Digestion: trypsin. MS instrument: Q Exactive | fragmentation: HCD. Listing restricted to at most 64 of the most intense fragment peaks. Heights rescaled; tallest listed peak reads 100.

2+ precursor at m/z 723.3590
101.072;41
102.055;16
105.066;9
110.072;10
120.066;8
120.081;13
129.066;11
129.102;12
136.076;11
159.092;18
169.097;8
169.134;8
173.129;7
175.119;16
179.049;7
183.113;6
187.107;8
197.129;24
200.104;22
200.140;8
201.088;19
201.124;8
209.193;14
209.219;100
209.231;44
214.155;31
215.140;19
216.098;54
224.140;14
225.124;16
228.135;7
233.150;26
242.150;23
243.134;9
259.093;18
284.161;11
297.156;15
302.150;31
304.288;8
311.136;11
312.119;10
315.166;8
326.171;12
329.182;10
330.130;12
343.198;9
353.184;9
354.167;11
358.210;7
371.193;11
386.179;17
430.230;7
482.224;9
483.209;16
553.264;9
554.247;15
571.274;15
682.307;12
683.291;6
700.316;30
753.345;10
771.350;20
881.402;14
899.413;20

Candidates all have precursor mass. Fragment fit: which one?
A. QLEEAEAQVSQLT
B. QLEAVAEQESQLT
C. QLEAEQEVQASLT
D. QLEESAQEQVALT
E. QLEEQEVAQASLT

Candidate A, QLEEAEAQVSQLT.

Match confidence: firm
Assignments: y1 at 120.07, y2 at 233.15, b2 at 242.15, b3 at 371.19, b5 at 571.27, b6 at 700.32, b7 at 771.35, b8 at 899.41, y1-H2O at 102.06, y2-H2O at 215.14, y4-H2O at 430.23, b2-H2O at 224.14, b2-NH3 at 225.12, b3-H2O at 353.18, b3-NH3 at 354.17, b4-H2O at 482.22, b4-NH3 at 483.21, b5-H2O at 553.26, b5-NH3 at 554.25, b6-H2O at 682.31, b6-NH3 at 683.29, b7-H2O at 753.35, b8-H2O at 881.40, a1 at 101.07, a2 at 214.16, a3 at 343.20, int(VS-H2O) at 169.10, int(VS) at 187.11, int(AQ) at 200.10, int(QV-CO) at 200.14, int(EA) at 201.09, int(SQ) at 216.10, int(QV) at 228.14, int(LE) at 243.13, int(EE) at 259.09, int(QVS-H2O) at 297.16, int(EEA-H2O) at 312.12, int(QVS) at 315.17, int(SQL) at 329.18, int(EEA) at 330.13